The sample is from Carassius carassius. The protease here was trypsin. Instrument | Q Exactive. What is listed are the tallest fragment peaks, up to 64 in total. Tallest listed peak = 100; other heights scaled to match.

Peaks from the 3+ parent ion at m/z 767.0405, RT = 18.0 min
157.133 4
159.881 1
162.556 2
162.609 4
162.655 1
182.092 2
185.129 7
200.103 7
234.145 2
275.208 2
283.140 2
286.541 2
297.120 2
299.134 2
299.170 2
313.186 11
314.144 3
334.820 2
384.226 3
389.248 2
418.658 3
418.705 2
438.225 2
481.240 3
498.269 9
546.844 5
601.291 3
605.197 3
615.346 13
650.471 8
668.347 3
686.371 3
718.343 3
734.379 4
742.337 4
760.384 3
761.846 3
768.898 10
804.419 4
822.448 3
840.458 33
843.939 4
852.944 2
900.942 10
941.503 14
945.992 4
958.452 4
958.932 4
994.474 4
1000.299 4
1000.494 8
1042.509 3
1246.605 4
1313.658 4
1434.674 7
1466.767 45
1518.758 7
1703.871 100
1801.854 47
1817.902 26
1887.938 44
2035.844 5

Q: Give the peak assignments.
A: 275.21 y2+ +KK; 389.25 y3+ +N; 615.35 y5+ +PE; 686.37 y6+ +A; 840.46 y8+ +PG; 941.50 y9+ +T; 1466.77 y14+; 1801.85 y17+ +PAS[+79.9663]; 958.45 y18++ +N; 185.13 b2+ +LA; 313.19 b3+ +Q; 384.23 b4+ +A; 498.27 b5+ +N; 299.17 y5-H2O++; 822.45 y8-H2O+; 1703.87 y17-H3PO4+; 1817.90 y18-H3PO4+; 481.24 b5-NH3+; 157.13 a2+; 734.38 precursor-H3PO4+++; 200.10 int AQ; 283.14 int ANP; 314.14 int QAN; 605.20 int PAS[+79.9663]PGD

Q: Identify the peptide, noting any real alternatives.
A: LAQANPAS[+79.9663]PGDQKTPGAPENKK (confident, 99%)